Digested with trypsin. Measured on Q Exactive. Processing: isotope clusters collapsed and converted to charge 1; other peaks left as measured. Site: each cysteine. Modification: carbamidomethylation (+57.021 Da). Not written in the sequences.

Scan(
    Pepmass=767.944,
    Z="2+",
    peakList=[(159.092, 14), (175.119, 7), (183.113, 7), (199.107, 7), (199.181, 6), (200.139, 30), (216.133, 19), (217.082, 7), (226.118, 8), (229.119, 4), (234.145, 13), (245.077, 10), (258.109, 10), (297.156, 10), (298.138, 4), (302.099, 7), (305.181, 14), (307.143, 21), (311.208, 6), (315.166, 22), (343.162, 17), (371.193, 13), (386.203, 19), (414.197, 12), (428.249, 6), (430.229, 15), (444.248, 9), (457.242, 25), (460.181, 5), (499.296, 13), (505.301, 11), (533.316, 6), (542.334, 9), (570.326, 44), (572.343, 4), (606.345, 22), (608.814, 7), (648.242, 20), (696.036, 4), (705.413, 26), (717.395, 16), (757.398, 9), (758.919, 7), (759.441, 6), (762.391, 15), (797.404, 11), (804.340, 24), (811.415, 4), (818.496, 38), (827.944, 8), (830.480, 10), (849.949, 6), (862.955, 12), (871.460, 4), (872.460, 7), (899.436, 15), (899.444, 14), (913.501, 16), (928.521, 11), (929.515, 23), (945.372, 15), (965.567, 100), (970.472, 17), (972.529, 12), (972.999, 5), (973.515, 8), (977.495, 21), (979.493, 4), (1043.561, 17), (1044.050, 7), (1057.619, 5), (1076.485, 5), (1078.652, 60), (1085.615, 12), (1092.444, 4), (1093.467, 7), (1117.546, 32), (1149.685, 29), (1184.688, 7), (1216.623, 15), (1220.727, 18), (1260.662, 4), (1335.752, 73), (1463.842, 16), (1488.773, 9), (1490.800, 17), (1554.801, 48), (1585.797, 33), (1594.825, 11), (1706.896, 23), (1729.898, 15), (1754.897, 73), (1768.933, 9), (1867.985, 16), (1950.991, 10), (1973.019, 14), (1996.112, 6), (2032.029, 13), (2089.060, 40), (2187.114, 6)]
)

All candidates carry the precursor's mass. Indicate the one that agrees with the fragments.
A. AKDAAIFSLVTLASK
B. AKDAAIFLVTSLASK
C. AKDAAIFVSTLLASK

B, sequence AKDAAIFLVTSLASK. Matching the b and y ions to the spectrum gives 15 for A, 19 for B and 15 for C.

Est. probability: 99%
Ion assignments: 183.11 is b2-NH3, 200.14 is b2, 216.13 is y2-H2O, 234.15 is y2, 258.11 is DAA internal, 297.16 is b3-H2O, 298.14 is b3-NH3, 305.18 is y3, 315.17 is b3, 371.19 is DAAI internal, 386.20 is b4, 457.24 is b5, 505.30 is y5, 542.33 is a6, 570.33 is b6, 606.35 is y6, 705.41 is y7, 717.40 is b7, 759.44 is precursor-NH3 2+, 818.50 is y8, 830.48 is b8, 965.57 is y9, 1078.65 is y10, 1149.69 is y11, 1220.73 is y12, 1335.75 is y13, 1463.84 is y14